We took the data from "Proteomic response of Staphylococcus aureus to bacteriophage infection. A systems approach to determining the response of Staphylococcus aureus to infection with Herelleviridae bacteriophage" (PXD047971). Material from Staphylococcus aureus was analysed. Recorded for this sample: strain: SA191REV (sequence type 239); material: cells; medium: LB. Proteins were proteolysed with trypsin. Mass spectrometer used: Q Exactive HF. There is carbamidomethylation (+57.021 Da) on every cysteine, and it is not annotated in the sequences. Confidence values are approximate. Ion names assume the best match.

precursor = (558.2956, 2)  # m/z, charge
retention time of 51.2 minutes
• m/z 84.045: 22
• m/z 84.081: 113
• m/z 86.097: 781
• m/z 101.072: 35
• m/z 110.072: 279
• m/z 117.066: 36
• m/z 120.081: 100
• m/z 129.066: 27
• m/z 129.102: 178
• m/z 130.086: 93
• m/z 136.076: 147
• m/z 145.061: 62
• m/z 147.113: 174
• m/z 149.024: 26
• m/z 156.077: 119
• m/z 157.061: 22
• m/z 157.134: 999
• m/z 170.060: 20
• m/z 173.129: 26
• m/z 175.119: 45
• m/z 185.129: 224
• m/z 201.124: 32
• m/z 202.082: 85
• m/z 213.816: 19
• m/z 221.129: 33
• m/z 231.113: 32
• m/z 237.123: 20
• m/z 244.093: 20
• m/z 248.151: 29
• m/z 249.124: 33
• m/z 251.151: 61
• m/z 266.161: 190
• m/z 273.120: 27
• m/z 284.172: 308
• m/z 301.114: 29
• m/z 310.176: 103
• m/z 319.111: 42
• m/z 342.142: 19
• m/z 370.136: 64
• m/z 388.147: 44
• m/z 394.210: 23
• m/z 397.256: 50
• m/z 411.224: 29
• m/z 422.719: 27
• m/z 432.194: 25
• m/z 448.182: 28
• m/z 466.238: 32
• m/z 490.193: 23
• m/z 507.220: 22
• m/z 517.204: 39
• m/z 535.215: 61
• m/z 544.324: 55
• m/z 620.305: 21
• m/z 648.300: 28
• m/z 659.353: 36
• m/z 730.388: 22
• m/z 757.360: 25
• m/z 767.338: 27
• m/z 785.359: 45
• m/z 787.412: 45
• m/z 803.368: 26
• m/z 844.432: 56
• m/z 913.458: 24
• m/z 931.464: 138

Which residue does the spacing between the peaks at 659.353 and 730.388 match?
The spacing comes out at 71.035. That corresponds to alanine (A), residue mass 71.037.

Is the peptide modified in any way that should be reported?
No, none to report.

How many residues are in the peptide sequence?
It contains 11 residues.

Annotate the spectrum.
147.11  y1 +K
284.17  y2 +H
397.26  y3 +I
544.32  y4 +F
659.35  y5 +D
730.39  y6 +A
787.41  y7 +G
394.21  y7(2+)
844.43  y8 +G
422.72  y8(2+)
931.46  y9 +S
466.24  y9(2+)
185.13  b2 +AI
129.10  y1-H2O
130.09  y1-NH3
266.16  y2-H2O
913.46  y9-H2O
157.13  a2
101.07  int(GA-CO)
117.07  int(SG-CO)
129.07  int(GA)
145.06  int(SG)
173.13  int(IS-CO)
201.12  int(IS)
202.08  int(SGG)
244.09  int(GAD)
251.15  int(IH)
273.12  int(SGGA)
301.11  int(GGAD)
84.08  Imm-K-NH3
86.10  Imm-L/I
110.07  Imm-H
120.08  Imm-F

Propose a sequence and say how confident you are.
AISGGADFIHK, near certain

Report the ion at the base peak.
The peak at m/z 157.134 is assigned to a2, which represents the first 2 residues (AI), charge 1+, minus CO.